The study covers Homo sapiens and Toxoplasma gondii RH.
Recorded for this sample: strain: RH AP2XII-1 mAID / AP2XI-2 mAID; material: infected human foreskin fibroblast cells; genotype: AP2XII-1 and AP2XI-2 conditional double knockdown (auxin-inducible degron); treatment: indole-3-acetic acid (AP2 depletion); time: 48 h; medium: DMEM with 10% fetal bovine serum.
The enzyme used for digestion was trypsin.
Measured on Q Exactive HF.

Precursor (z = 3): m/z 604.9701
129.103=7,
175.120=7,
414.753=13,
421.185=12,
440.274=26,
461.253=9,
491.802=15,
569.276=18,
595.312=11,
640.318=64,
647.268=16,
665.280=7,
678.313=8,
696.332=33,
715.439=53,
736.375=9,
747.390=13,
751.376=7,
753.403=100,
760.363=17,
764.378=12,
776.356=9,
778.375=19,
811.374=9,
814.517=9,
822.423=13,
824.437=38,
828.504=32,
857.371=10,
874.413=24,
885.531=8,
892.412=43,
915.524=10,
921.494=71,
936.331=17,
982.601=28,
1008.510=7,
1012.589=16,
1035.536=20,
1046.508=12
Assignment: EKEDYINPALAEQHR
Assignment confidence: 0.99
Calculated monoisotopic mass: 1811.8802 Da | Matched intensity: 53% | Bond coverage: 9 of 14 | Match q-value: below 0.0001 | Protein: Hsp70-Hsp90 organising protein (BN1205_055940, V4Z8C9) | Organism: Toxoplasma gondii | Measured neutral mass: 1811.888 Da | Order taken from the database: E1-Y5, E12-Q13
Explained peaks:
m/z 175.120: y1
m/z 461.253: y8²⁺
m/z 569.276: y4
m/z 640.318: y5
m/z 647.268: b5-H2O
m/z 665.280: b5
m/z 736.375: y6-NH3
m/z 751.376: b13²⁺
m/z 753.403: y6
m/z 760.363: b6-H2O
m/z 778.375: b6
m/z 811.374: b14-NH3²⁺
m/z 824.437: y7
m/z 892.412: b7
m/z 921.494: y8
m/z 1035.536: y9